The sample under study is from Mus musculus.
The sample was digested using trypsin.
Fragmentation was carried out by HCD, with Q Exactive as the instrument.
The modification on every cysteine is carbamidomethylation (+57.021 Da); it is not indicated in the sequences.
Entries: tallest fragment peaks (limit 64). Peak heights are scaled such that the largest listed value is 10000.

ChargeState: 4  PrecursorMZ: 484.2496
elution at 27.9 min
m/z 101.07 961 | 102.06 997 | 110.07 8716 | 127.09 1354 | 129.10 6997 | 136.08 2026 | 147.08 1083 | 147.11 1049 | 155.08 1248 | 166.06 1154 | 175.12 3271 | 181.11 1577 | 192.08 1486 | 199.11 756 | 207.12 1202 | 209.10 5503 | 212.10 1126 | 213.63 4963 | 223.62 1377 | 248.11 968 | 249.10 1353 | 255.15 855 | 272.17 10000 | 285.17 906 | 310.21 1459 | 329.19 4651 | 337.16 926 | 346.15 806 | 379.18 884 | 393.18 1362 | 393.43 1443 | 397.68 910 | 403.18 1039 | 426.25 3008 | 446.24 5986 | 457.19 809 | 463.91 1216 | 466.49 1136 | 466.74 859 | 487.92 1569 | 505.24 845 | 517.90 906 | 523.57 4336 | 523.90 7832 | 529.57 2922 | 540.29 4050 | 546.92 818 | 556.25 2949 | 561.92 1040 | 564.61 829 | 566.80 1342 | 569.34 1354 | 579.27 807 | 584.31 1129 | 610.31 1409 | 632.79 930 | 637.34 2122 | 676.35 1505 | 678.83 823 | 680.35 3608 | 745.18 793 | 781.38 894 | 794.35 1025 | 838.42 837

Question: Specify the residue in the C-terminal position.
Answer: It is arginine (R).

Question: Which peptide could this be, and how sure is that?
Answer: AHQLQSHPNLQPHPSSR
Certainty: 99%
Other candidates: none

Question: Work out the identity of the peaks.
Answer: 101.07 = imm(Q), 110.07 = imm(H), 175.12 = y1+, 181.11 = a2+, 209.10 = b2+, 223.62 = y4++, 337.16 = b3+, 393.18 = b7-NH3++, 446.24 = y4+, 466.49 = y16++++, 466.74 = y16++++ isotope, 566.80 = y10++, 676.35 = b12++, 678.83 = y12++, 680.35 = y6+